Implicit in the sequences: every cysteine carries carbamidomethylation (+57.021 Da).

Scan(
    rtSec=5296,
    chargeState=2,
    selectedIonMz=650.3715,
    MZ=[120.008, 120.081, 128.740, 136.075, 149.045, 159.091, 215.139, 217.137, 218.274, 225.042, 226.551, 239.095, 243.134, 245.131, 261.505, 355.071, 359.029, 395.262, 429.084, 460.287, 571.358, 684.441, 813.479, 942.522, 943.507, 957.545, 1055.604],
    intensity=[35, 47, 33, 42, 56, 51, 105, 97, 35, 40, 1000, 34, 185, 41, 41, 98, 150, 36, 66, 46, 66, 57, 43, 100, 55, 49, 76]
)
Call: MLLEELSLVPR
Reliability: 0.99
Modified residues: none
Theoretical neutral mass: 1298.7268 Da
Matched intensity: 18%
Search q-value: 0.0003
Fragment ions: y5 at 571.358; y6 at 684.441; y7 at 813.479; y8 at 942.522; y9 at 1055.604; b2 at 245.131; a2 at 217.137

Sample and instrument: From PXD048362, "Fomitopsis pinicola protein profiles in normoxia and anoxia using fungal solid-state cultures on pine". The sample was sourced from Fomitopsis pinicola. Digestion protease: trypsin. The data come from Orbitrap Exploris 480.